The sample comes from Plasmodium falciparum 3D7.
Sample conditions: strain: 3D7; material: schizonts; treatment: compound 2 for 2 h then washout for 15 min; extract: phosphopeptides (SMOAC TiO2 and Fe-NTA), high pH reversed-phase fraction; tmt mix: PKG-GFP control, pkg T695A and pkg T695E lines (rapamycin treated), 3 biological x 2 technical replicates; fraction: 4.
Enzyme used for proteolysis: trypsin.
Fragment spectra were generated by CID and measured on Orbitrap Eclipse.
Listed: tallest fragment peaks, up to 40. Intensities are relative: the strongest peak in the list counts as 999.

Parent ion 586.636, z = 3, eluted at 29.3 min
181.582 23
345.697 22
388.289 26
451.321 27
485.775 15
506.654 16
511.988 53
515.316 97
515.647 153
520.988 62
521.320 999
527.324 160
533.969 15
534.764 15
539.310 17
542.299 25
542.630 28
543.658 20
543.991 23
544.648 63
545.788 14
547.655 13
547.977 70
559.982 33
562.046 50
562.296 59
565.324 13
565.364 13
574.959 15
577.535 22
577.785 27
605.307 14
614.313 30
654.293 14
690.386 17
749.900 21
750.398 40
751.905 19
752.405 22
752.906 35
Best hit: (tmtpro)-NRS(ph)RS(ph)LEK(tmtpro) (confidence 60%); else something unlisted (confidence 40%)
Measured neutral mass: 1756.886 Da
Peak labels:
181.582 23 unknown
345.697 22 unknown
388.289 26 unknown
451.321 27 y1
485.775 15 unknown
506.654 16 unknown
511.988 53 unknown
515.316 97 unknown
515.647 153 unknown
520.988 62 unknown
521.320 999 unknown
527.324 160 unknown
533.969 15 unknown
534.764 15 unknown
539.310 17 unknown
542.299 25 unknown
542.630 28 unknown
543.658 20 unknown
543.991 23 unknown
544.648 63 unknown
545.788 14 unknown
547.655 13 unknown
547.977 70 unknown
559.982 33 unknown
562.046 50 unknown
562.296 59 unknown
565.324 13 unknown
565.364 13 unknown
574.959 15 unknown
577.535 22 unknown
577.785 27 unknown
605.307 14 b7-98^2+
614.313 30 unknown
654.293 14 b7^2+
690.386 17 unknown
749.900 21 unknown
750.398 40 unknown
751.905 19 unknown
752.405 22 unknown
752.906 35 unknown